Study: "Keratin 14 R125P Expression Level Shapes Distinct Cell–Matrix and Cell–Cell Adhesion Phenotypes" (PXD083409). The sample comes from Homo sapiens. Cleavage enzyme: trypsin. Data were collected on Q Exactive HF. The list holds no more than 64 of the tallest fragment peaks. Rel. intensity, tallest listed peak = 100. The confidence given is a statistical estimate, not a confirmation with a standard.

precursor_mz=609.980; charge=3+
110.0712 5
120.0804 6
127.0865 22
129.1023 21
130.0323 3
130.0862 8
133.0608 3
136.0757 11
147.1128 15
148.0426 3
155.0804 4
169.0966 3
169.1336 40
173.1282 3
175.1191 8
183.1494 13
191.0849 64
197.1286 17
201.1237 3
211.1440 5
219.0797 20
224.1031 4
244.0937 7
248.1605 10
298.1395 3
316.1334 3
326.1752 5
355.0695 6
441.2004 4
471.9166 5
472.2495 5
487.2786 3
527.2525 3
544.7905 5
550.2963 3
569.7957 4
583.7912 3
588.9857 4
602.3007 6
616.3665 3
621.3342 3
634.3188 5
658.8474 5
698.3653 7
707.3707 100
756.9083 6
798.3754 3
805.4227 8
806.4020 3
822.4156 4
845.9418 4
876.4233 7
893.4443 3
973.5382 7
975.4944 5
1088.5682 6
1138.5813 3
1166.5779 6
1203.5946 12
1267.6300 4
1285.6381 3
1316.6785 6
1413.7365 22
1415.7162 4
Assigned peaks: y1 = 147.1128; y2 = 248.1605; y6 = 616.3665; y9 = 973.5382; y9++ = 487.2786; y10 = 1088.5682; y10++ = 544.7905; y11 = 1203.5946; y11++ = 602.3007; y12 = 1316.6785; y12++ = 658.8474; y13 = 1413.7365; y13++ = 707.3707; y14++ = 756.9083; y15++ = 805.4227; b2 = 219.0797; b3 = 316.1334; y1-H2O = 129.1023; y1-NH3 = 130.0862; y13-H2O++ = 698.3653; b2-CH4SO = 155.0804; a2 = 191.0849; internal-AP = 169.0966; internal-PV-CO = 169.1336; internal-SL-CO = 173.1282; internal-PL-CO = 183.1494; internal-PV = 197.1286; internal-SL = 201.1237; internal-PL = 211.1440; internal-PLDD = 441.2004
First choice: M(ox)APVPLDDSNRPASLTK, high, 99%
Mods: oxidation on M1
Formula: C77H130N22O27S
Calculated mass: 1826.9196 Da
Matched intensity: 72%
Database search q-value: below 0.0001
Protein's organism: Homo sapiens